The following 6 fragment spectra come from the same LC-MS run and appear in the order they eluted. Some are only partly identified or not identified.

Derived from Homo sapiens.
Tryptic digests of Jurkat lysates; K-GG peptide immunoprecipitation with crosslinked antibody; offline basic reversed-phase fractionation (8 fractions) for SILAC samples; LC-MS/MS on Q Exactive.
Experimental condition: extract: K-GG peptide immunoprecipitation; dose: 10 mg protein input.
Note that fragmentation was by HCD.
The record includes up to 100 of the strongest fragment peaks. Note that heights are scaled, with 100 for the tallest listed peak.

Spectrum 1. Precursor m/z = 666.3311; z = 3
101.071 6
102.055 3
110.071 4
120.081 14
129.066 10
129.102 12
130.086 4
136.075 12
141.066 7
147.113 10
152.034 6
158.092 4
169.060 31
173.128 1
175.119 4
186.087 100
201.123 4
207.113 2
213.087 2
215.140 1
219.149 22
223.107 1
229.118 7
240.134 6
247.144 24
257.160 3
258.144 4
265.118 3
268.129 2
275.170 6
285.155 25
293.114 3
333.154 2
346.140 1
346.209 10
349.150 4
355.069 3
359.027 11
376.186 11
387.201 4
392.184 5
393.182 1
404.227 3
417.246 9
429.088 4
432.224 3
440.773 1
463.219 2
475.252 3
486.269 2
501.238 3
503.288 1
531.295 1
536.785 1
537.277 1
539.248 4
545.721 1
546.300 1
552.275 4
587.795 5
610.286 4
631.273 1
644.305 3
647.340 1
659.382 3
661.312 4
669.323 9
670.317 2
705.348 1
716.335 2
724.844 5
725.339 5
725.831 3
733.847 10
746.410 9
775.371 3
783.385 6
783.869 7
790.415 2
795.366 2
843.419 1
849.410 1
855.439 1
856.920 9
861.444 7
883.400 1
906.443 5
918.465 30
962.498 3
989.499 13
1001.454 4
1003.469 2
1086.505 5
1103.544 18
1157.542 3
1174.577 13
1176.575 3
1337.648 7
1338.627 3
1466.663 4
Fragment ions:
1103.544	y11
552.275	y11(2+)
1174.577	y12
587.795	y12(2+)
1337.648	y13
669.323	y13(2+)
733.847	y14(2+)
783.385	y15(2+)
856.920	y16(2+)
906.443	y17(2+)
186.087	b2
285.155	b3
432.224	b4
531.295	b5
486.269	y10-NH3(2+)
724.844	y14-H2O(2+)
169.060	b2-NH3
268.129	b3-NH3
725.339	b14-H2O(2+)
725.831	b14-NH3(2+)
158.092	a2
257.160	a3
404.227	a4
346.209	internal VFV
376.186	internal FVE
463.219	internal VEYA
475.252	internal VFVE
539.248	internal FVEY
101.071	Q immonium
102.055	E immonium
120.081	F immonium
136.075	Y immonium
Proposed sequence: GQVFVEYAN(+0.98)AGDSKAAQKL
How sure: fair
Other possibilities: GQVFVEYANAGDSKAAQ(+0.98)KL [speculative]
The site of the modification is ambiguous.
Observed mass: 1995.971 Da

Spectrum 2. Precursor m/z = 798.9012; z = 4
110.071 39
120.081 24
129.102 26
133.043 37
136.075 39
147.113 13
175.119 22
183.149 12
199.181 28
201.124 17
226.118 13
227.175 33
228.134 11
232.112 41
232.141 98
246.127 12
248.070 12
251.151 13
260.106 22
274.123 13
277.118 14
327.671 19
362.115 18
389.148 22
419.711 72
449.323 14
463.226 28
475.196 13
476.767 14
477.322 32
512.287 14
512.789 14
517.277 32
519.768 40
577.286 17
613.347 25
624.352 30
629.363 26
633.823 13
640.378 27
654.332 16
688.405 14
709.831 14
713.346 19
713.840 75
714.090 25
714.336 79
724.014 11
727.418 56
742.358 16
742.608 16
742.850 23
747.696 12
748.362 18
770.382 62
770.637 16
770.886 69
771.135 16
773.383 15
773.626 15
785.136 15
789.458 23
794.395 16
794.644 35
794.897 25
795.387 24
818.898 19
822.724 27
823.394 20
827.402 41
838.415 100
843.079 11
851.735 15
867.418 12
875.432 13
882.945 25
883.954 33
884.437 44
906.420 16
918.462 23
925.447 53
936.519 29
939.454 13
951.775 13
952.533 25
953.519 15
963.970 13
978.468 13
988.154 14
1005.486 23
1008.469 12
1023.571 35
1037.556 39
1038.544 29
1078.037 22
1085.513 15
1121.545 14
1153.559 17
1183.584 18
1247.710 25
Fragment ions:
1038.544	y10
519.768	y10(2+)
633.823	y12(2+)
770.382	y14(2+)
884.437	y16(2+)
1085.513	y19(2+)
724.014	y19(3+)
747.696	y20(3+)
822.724	y22(3+)
851.735	y23(3+)
951.775	y25(3+)
714.090	y25(4+)
742.358	y26(4+)
227.175	b2
477.322	b4
640.378	b5
727.418	b6
952.533	b8
476.767	b8(2+)
1023.571	b9
512.287	b9(2+)
1183.584	b10
770.886	b13(2+)
963.970	b16(2+)
1078.037	b18(2+)
1121.545	b19(2+)
875.432	y16-H2O(2+)
818.898	b14-NH3(2+)
199.181	a2
449.323	a4
794.395	precursor-H2O(4+)
794.644	precursor-NH3(4+)
389.148	internal N(+0.98)IC(+57.02)
110.071	H immonium
133.043	C(cam) immonium
136.075	Y immonium
512.789	b9(2+) isotope
714.336	y25(4+) isotope
742.608	y26(4+) isotope
794.897	precursor-NH3(4+) isotope
Proposed sequence: LLLHYSPQAC(+57.02)KNN(+0.98)IC(+57.02)LDLSPSHGLDGRL
How sure: fair
Other possibilities: LLLHYSPQAC(+57.02)KN(+0.98)NIC(+57.02)LDLSPSHGLDGRL [speculative]
The site of the modification is ambiguous.
Observed mass: 3191.576 Da

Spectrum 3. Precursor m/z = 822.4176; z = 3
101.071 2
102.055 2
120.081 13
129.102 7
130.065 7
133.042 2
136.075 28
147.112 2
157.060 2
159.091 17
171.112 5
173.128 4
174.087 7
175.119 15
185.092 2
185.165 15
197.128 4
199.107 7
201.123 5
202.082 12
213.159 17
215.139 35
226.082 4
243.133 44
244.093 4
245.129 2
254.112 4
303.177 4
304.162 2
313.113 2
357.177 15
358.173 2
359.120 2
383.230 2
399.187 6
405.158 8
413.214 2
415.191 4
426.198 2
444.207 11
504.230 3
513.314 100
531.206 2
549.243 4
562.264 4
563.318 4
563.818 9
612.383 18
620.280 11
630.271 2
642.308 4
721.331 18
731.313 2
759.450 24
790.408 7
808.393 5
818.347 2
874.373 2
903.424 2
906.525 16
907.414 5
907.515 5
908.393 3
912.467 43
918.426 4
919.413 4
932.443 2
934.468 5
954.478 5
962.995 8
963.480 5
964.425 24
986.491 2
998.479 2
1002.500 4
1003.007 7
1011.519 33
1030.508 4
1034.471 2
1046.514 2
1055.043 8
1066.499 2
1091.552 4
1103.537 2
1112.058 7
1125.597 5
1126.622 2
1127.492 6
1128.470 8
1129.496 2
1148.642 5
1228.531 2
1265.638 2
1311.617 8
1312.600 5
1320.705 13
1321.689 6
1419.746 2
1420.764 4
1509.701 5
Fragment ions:
1320.705	y11
790.408	y13(2+)
912.467	y15(2+)
962.995	y16(2+)
1011.519	y17(2+)
1055.043	y18(2+)
1112.058	y19(2+)
243.133	b2
357.177	b3
444.207	b4
642.308	b6
954.478	y16-NH3(2+)
1002.500	y17-H2O(2+)
1003.007	y17-NH3(2+)
1046.514	y18-NH3(2+)
1103.537	y19-NH3(2+)
426.198	b4-H2O
1127.492	b10-H2O
215.139	a2
405.158	internal PFC(+57.02)
102.055	E immonium
120.081	F immonium
133.042	C(cam) immonium
Proposed sequence: IENSPTPFC(+57.02)VGDKFFVPLQ(+0.98)RL
How sure: good
Other possibilities: none in contention
Error: -6.1 ppm | Backbone bonds with an ion: 7 of 20 | Observed mass: 2464.231 Da | Residues the ladder does not order: I1-E2, P7-F8, C9-V10, G11-L21

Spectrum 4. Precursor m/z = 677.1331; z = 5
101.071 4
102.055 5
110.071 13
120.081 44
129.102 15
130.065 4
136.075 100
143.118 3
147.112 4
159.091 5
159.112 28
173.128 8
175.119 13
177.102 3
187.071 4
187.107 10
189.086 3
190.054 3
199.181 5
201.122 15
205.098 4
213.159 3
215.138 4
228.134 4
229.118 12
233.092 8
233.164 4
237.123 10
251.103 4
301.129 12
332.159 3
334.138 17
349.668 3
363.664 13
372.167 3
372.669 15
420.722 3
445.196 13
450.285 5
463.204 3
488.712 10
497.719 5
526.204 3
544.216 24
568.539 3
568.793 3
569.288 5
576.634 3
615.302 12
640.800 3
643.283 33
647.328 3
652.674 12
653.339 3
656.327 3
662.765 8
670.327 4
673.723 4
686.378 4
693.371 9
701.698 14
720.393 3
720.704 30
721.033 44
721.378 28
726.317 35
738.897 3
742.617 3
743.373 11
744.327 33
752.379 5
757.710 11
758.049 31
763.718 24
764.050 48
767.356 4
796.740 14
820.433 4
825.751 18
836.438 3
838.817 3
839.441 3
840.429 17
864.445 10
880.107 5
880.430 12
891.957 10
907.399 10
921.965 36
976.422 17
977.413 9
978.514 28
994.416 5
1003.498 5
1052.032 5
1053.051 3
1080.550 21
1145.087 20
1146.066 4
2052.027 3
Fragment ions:
864.445	y13(2+)
576.634	y13(3+)
921.965	y14(2+)
978.514	y15(2+)
652.674	y15(3+)
1052.032	y16(2+)
701.698	y16(3+)
1080.550	y17(2+)
720.704	y17(3+)
1145.087	y18(2+)
763.718	y18(3+)
796.740	y19(3+)
825.751	y20(3+)
880.107	y21(3+)
301.129	b2
372.167	b3
544.216	b5
643.283	b6
744.327	b7
372.669	b7(2+)
907.399	b8
994.416	b9
497.719	b9(2+)
656.327	y10-NH3(2+)
526.204	b5-H2O
726.317	b7-H2O
363.664	b7-H2O(2+)
445.196	b8-H2O(2+)
976.422	b9-H2O
488.712	b9-H2O(2+)
673.723	precursor-NH3(5+)
159.112	internal SV-CO
173.128	internal VT-CO
177.102	internal GF-CO
187.071	internal EG
187.107	internal SV
201.122	internal VT
205.098	internal GF
229.118	internal VE
233.092	internal YS-H2O
251.103	internal YS
334.138	internal EGF
101.071	Q immonium
102.055	E immonium
110.071	H immonium
120.081	F immonium
136.075	Y immonium
721.033	y17(3+) isotope
764.050	y18(3+) isotope
Proposed sequence: HYAGDVTYSVEGFIDKN(+0.98)RDFLFQDFKRL
How sure: tentative
Other possibilities: HYAGDVTYSVEGFIDKNRDFLFQ(+0.98)DFKRL [tentative]
The site of the modification is ambiguous.
Observed mass: 3380.629 Da

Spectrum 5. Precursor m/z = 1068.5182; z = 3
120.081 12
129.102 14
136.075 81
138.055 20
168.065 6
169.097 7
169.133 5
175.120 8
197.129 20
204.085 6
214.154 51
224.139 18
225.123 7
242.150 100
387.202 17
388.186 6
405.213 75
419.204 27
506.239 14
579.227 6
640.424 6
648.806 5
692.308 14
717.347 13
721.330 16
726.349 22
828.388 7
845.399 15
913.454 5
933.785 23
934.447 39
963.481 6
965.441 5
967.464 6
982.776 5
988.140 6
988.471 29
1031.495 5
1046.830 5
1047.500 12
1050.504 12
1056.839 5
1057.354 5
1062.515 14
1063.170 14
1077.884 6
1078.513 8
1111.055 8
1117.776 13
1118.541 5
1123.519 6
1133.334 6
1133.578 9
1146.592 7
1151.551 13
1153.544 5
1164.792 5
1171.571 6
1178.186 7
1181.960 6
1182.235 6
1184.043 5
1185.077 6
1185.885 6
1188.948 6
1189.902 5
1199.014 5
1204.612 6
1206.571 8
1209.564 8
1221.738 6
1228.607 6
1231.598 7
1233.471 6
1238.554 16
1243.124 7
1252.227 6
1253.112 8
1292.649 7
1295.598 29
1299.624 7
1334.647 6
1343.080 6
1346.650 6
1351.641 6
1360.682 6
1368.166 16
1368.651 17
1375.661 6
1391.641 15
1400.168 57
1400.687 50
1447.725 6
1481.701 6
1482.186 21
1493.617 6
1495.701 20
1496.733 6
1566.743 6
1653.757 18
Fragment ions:
721.330	y6
963.481	y8
1050.504	y9
1151.551	y10
1295.598	y12
1495.701	y14
1566.743	y15
1653.757	y16
1111.055	y21(2+)
1351.641	y25(2+)
1400.168	y26(2+)
933.785	y26(3+)
1481.701	y27(2+)
988.140	y27(3+)
242.150	b2
405.213	b3
1185.077	b22(2+)
1292.649	b24(2+)
1231.598	y12-CH4SO
1391.641	y13-NH3
1299.624	y24-NH3(2+)
1368.166	y26-CH4SO(2+)
224.139	b2-H2O
225.123	b2-NH3
387.202	b3-H2O
388.186	b3-NH3
1078.513	b9-H2O
1206.571	b10-H2O
1375.661	b26-H2O(2+)
214.154	a2
1062.515	precursor-H2O(3+)
692.308	internal PSC(+57.02)SFI
120.081	F immonium
136.075	Y immonium
Proposed sequence: QLYPSC(+57.02)SFIQNLVSASLGSTSKNTSPM(+15.99)RN
How sure: firm
Other possibilities: none in contention
Error: -1.8 ppm | Backbone bonds with an ion: 14 of 28 | Observed mass: 3202.533 Da | Residues the ladder does not order: Q1-L2, S5-F8, I9-V13, S16-L17, G18-S19, S25-N29

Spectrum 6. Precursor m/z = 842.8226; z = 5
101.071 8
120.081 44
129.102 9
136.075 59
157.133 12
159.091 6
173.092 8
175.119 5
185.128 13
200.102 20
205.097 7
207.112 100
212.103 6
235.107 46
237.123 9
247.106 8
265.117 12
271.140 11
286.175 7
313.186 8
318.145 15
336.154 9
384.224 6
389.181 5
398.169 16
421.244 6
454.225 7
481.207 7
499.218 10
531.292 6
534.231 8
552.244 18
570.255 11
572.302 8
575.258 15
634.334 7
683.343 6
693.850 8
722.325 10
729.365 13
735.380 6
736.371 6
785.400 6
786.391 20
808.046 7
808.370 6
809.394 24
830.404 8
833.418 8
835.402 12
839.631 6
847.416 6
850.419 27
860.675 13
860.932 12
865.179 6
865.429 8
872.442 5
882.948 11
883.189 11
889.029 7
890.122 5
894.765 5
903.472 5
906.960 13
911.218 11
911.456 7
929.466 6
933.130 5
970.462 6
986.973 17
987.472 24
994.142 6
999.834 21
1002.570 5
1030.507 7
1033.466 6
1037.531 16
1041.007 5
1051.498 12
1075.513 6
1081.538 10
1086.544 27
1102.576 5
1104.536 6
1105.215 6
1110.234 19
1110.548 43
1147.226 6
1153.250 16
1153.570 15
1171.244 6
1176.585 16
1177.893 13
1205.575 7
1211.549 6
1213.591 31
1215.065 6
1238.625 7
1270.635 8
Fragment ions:
572.302	y10(2+)
693.850	y12(2+)
729.365	y13(2+)
786.391	y14(2+)
850.419	y15(2+)
906.960	y16(2+)
986.973	y17(2+)
1051.498	y18(2+)
1213.591	y21(2+)
809.394	y21(3+)
999.834	y26(3+)
1037.531	y27(3+)
1086.544	y28(3+)
1110.234	y29(3+)
1176.585	y31(3+)
235.107	b2
398.169	b3
499.218	b4
570.255	b5
683.343	b6
481.207	b4-H2O
552.244	b5-H2O
736.371	b7-H2O
1110.548	b20-H2O(2+)
207.112	a2
157.133	internal AI-CO
173.092	internal TA
185.128	internal AI
200.102	internal AQ
212.103	internal PN
237.123	internal YT-CO
247.106	internal YT-H2O
265.117	internal YT
271.140	internal AQA
286.175	internal TAI
313.186	internal IAQ
318.145	internal YTA-H2O
336.154	internal YTA
384.224	internal AIAQ
454.225	internal PNLE
101.071	Q immonium
120.081	F immonium
136.075	Y immonium
987.472	y17(2+) isotope
Proposed sequence: SFYTAIAQAFLSNEKLPNLEC(+57.02)IQNAN(+0.98)KGTHTSLMQRL
How sure: fair
Other possibilities: SFYTAIAQAFLSNEKLPNLEC(+57.02)IQNANKGTHTSLMQ(+0.98)RL [speculative]; SFYTAIAQAFLSNEKLPNLEC(+57.02)IQN(+0.98)ANKGTHTSLMQRL [speculative]
The site of the modification is ambiguous.
Observed mass: 4209.077 Da